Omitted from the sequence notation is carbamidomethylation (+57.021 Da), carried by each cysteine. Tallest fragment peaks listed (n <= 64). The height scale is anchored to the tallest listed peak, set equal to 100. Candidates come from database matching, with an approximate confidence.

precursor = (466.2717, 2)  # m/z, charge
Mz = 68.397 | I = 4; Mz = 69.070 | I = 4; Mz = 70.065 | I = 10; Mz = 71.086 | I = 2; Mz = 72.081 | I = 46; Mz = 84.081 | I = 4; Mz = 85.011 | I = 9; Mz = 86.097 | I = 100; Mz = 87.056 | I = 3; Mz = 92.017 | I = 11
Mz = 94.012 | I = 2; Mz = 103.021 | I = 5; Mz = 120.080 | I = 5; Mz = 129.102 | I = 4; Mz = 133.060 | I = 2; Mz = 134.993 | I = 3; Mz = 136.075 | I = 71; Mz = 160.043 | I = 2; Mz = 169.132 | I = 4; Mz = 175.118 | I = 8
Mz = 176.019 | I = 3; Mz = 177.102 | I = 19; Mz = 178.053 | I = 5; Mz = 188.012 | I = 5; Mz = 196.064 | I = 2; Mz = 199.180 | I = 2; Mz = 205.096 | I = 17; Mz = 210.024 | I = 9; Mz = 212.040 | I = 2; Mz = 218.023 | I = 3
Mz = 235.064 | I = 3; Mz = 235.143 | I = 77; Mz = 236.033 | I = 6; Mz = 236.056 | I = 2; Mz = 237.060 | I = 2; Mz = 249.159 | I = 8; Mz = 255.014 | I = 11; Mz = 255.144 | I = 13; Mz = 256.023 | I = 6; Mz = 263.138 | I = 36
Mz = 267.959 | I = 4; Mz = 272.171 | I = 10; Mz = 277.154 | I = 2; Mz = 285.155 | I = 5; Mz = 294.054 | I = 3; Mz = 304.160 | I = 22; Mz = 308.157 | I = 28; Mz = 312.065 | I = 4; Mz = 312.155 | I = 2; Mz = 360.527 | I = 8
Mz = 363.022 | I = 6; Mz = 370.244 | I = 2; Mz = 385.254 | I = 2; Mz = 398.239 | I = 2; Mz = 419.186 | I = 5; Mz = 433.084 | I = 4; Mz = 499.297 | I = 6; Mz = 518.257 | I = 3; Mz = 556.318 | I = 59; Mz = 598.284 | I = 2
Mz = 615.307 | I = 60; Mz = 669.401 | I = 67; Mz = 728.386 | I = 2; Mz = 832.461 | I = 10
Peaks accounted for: y1 +R 175.12; y2 +P 272.17; y3 +I 385.25; y4 +N 499.30; y5 +G 556.32; y6 +I 669.40; y7 +Y 832.46; b2 +VY 263.14; y2-NH3 255.14; a2 235.14; internal-YI-CO 249.16; internal-YI 277.15; internal-IGN 285.16; internal-IGNI 398.24; immonium P 70.07; immonium V 72.08; immonium L/I 86.10; immonium N 87.06; immonium Y 136.08
Top hit: VYIGNIPR (prob. 0.99)
PTMs: none; Molecular formula: C43H70N12O11; Calculated mass: 930.5287 Da; Share of listed intensity explained: 63%; Cleavages seen: 7 of 7; Observed mass: 930.529 Da; Stretches of unproven order: none

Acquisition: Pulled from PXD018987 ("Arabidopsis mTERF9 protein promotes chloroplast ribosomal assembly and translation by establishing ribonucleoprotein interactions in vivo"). Origin (species): Arabidopsis thaliana. Protein cleavage by trypsin. The data come from Q Exactive.